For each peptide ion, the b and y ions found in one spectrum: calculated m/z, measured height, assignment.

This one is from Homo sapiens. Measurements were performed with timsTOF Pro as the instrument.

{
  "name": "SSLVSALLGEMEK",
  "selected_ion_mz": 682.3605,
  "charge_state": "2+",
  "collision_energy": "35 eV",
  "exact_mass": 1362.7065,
  "mz_values": [288.155,407.196,545.293,593.260,706.344,819.428,890.465,977.497,1076.566],
  "intensity_values": [63,63,100,86,62,8,21,67,50],
  "ann": ["b3","y3","b6","y5","y6","y7","y8","y9","y10"]
}

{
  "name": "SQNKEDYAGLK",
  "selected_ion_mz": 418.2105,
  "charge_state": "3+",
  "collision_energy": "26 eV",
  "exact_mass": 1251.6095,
  "mz_values": [317.218,388.255,462.245,551.319,587.278,666.346,702.305,795.388],
  "intensity_values": [61,100,85,61,55,81,62,41],
  "ann": ["y3","y4","y8 2+","y5","b5","y6","b6","y7"]
}

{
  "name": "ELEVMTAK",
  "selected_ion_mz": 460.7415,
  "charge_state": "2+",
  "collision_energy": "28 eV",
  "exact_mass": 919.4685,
  "mz_values": [319.198,450.238,549.307,678.349,791.433],
  "intensity_values": [66,100,49,65,42],
  "ann": ["y3","y4","y5","y6","y7"]
}

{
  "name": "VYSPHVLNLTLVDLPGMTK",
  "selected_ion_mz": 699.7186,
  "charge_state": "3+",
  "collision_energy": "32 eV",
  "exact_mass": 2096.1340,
  "mz_values": [263.139,350.171,430.731,436.222,512.285,533.275,562.809,584.283,619.351,646.359,683.351,726.398,761.386,860.455,910.478,918.008,973.539,999.540,1023.562,1074.586,1124.610,1237.694],
  "intensity_values": [100,58,76,53,78,59,61,51,36,76,56,78,37,46,33,49,40,68,39,94,65,36],
  "ann": ["b2","b3","y8 2+","y4","b9 2+","y5","b10 2+","b5","b11 2+","y6","b6","b13 2+","y7","y8","b8","y17 2+","y9","y18 2+","b9","y10","b10","b11"]
}